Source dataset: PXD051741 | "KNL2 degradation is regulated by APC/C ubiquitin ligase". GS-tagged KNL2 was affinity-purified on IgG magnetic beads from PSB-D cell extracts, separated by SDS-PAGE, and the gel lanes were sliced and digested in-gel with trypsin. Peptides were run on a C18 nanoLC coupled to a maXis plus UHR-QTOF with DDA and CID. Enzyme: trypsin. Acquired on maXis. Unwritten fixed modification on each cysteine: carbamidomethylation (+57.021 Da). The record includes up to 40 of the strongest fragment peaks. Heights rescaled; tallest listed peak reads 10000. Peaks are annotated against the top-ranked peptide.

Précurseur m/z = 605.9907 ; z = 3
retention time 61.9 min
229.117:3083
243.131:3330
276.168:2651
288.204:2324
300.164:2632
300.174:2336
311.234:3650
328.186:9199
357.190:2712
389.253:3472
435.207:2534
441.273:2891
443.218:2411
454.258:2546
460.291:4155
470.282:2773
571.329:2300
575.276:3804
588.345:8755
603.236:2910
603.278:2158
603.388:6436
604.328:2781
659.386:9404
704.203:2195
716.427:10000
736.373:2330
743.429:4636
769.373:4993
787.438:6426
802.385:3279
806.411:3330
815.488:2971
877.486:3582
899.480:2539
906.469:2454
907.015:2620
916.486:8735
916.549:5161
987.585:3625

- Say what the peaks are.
  276.168 (y2) | 389.253 (y3) | 460.291 (y4) | 588.345 (y5) | 659.386 (y6) | 787.438 (y7) | 916.486 (y8) | 357.190 (b3) | 470.282 (b4) | 571.329 (y5-NH3) | 769.373 (b7-H2O)

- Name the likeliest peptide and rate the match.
  LGWISETIEQAQAITR, very strong